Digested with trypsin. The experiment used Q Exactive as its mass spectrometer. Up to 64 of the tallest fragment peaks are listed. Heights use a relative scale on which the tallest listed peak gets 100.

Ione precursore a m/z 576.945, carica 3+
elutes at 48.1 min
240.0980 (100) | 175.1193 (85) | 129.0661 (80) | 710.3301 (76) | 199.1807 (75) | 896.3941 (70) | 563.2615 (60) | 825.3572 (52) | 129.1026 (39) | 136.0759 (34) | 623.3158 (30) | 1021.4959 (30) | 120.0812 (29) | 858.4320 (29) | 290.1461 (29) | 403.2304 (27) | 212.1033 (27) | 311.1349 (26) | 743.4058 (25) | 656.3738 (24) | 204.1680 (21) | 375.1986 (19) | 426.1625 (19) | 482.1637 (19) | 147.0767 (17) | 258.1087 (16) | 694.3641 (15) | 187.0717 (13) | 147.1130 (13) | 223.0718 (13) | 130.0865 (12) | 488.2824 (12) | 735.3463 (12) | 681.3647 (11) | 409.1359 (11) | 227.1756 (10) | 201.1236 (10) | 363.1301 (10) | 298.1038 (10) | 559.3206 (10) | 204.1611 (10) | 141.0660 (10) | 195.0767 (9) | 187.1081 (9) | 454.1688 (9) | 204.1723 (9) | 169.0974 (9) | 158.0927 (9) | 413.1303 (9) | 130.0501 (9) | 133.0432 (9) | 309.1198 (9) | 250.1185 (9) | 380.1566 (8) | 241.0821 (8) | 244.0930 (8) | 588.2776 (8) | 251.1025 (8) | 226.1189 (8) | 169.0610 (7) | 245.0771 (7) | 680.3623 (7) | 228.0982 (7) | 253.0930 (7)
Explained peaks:
| m/z | ion |
|---|---|
| 175.1193 | y1 |
| 199.1807 | a2 |
| 136.0759 | imm Y |
| 1021.4959 | y9 |
| 858.4320 | y8 |
| 743.4058 | y7 |
| 656.3738 | y6 |
| 375.1986 | y3 |
| 482.1637 | int(DNDH) |
| 488.2824 | y4 |
| 227.1756 | b2 |
| 559.3206 | y5 |
| 158.0927 | y1-NH3 |
Sequences that fit:
1. LIDNDHYDSPAIAER, 99%
Molecular formula: C74H113N21O27
Monoisotopic mass: 1727.8115 Da
Share of listed intensity explained: 27%
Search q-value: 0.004
Neutral mass: 1727.813 Da
Stretches of unproven order: D3-H6, A13-E14
Probable second peptide in the scan: EQADFC[+57.0215]IDR [z=2] - b2 258.1087, y2 290.1461, y3 403.2304, y4 563.2615, y5 710.3301, y6 825.3572, y7 896.3941